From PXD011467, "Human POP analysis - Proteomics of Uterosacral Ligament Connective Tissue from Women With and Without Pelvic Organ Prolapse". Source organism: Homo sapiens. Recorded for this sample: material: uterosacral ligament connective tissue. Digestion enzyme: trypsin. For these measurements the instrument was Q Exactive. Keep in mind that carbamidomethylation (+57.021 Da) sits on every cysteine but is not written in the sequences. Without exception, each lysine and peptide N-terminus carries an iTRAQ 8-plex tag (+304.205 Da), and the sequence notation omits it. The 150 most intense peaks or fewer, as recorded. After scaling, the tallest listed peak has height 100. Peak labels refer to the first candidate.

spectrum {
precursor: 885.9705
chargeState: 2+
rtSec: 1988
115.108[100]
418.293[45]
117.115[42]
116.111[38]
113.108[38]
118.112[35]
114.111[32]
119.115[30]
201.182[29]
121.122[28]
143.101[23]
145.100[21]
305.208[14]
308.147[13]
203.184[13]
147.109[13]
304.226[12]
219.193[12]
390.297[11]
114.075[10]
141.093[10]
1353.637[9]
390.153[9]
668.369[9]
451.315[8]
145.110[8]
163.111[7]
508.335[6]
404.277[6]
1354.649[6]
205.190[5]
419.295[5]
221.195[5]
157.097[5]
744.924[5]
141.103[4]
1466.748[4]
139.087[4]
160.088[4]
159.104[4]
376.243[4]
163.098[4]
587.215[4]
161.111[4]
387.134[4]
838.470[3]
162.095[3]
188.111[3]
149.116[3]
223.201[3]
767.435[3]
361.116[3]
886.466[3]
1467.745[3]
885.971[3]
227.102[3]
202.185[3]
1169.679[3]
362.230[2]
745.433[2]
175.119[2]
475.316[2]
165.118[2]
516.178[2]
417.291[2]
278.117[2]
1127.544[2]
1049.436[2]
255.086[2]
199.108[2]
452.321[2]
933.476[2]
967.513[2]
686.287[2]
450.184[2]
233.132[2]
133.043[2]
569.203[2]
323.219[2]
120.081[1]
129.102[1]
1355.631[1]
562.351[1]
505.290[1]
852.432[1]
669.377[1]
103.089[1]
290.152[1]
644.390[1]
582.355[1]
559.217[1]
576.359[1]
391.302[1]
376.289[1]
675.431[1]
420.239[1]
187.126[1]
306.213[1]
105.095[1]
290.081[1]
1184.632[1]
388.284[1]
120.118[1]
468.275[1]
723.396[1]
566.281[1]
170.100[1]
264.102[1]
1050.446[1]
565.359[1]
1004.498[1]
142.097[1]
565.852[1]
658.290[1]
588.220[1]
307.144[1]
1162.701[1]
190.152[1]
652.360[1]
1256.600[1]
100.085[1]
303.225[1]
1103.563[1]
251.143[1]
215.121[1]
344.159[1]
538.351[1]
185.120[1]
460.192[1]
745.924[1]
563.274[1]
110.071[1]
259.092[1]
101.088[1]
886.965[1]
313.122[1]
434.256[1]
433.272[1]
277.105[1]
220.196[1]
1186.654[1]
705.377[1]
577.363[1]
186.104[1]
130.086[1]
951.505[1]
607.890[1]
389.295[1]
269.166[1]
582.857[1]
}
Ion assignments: y1+ 451.315 | y2+ 508.335 | y3+ 668.369 | y4+ 767.435 | y5+ 838.470 | y6+ 967.513 | y7+ 1127.544 | y9+ 1353.637 | b1+ 418.293 | b3+ 644.390 | b6+ 1004.498 | b7+ 1103.563 | a1+ 390.297 | parent++ 885.971 | int. CEA 361.116 | int. PEC 387.134 | Imm-C(cam) 133.043 | tag reporter 113.108 | tag reporter 114.111 | tag reporter 115.108 | tag reporter 116.111 | tag reporter 117.115 | tag reporter 118.112 | tag reporter 119.115 | tag reporter 120.118 | tag reporter 121.122 | a1+ isotope 391.302 | b1+ isotope 419.295 | y1+ isotope 452.321 | y3+ isotope 669.377 | parent++ isotope 886.466 | parent++ 2nd isotope 886.965 | y9+ isotope 1354.649
Best hit: LPECEAVCGK
ID confidence: 99%
Next best: none in contention
Modifications: only the fixed ones; Theoretical neutral mass: 1769.9266 Da; Precursor error: -0.1 ppm; Intensity explained: 57%; Neutral mass: 1769.926 Da; Order not shown by the fragments: P2-E3